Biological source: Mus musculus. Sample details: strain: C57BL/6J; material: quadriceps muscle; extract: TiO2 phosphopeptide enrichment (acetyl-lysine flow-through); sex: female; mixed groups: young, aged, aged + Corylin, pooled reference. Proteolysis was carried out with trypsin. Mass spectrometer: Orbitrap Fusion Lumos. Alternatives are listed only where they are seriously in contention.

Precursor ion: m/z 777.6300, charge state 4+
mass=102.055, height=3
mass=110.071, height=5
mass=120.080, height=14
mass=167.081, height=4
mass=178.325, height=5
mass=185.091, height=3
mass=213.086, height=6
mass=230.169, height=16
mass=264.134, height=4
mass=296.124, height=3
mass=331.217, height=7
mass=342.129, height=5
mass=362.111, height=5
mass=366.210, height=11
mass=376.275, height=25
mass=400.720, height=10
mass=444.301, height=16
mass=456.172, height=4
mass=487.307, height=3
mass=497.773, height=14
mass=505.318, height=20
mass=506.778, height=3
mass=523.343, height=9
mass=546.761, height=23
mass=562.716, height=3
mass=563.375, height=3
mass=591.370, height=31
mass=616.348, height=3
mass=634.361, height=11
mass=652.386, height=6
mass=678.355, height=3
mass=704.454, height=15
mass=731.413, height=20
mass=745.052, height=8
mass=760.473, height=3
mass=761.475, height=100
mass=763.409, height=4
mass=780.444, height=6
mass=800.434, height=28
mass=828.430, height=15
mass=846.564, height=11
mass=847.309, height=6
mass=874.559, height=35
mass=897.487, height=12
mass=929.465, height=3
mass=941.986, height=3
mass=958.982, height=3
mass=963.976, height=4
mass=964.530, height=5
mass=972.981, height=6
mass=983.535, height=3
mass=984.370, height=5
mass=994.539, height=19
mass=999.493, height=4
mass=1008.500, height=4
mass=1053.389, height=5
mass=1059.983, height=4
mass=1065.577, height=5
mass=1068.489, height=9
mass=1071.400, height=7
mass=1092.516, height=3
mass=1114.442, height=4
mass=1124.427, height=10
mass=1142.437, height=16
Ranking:
- (tmt)-TLFLGIPDENFEDHSAPPS(ph)PEEK(tmt) (firm)
Modified residues: a TMT 6/10/11-plex tag on the N-terminus, phosphorylation on S19 and a TMT 6/10/11-plex tag on K23 | Calculated monoisotopic mass: 3106.4942 Da | Precursor mass error: -1.1 ppm | Matched intensity: 78% | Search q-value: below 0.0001 | Protein: Mitogen-activated protein kinase kinase kinase 5 (Map3k5, O35099) | Position in protein: 1022-1044 | Stretches of unproven order: P7-H14, P17-S19
Assignments:
mass=102.055, height=3 E immonium
mass=110.071, height=5 H immonium
mass=120.080, height=14 F immonium
mass=167.081, height=4 none
mass=178.325, height=5 none
mass=185.091, height=3 internal PD-CO
mass=213.086, height=6 internal PD
mass=230.169, height=16 intact tag
mass=264.134, height=4 none
mass=296.124, height=3 none
mass=331.217, height=7 b1
mass=342.129, height=5 internal PDE
mass=362.111, height=5 internal PPS(ph)
mass=366.210, height=11 y4++
mass=376.275, height=25 y1
mass=400.720, height=10 y5-H3PO4++
mass=444.301, height=16 b2
mass=456.172, height=4 internal PDEN
mass=487.307, height=3 y2-H2O
mass=497.773, height=14 y7-H3PO4++
mass=505.318, height=20 y2
mass=506.778, height=3 none
mass=523.343, height=9 none
mass=546.761, height=23 y7++
mass=562.716, height=3 none
mass=563.375, height=3 a3
mass=591.370, height=31 b3
mass=616.348, height=3 y3-H2O
mass=634.361, height=11 y3
mass=652.386, height=6 none
mass=678.355, height=3 none
mass=704.454, height=15 b4
mass=731.413, height=20 y4
mass=745.052, height=8 none
mass=760.473, height=3 none
mass=761.475, height=100 b5
mass=763.409, height=4 none
mass=780.444, height=6 none
mass=800.434, height=28 y5-H3PO4
mass=828.430, height=15 none
mass=846.564, height=11 a6
mass=847.309, height=6 none
mass=874.559, height=35 b6
mass=897.487, height=12 y6-H3PO4
mass=929.465, height=3 b14++
mass=941.986, height=3 none
mass=958.982, height=3 none
mass=963.976, height=4 b15-H2O++
mass=964.530, height=5 none
mass=972.981, height=6 b15++
mass=983.535, height=3 none
mass=984.370, height=5 none
mass=994.539, height=19 y7-H3PO4
mass=999.493, height=4 b16-H2O++
mass=1008.500, height=4 b16++
mass=1053.389, height=5 none
mass=1059.983, height=4 none
mass=1065.577, height=5 y8-H3PO4
mass=1068.489, height=9 y17-H3PO4++
mass=1071.400, height=7 none
mass=1092.516, height=3 y7
mass=1114.442, height=4 none
mass=1124.427, height=10 none
mass=1142.437, height=16 none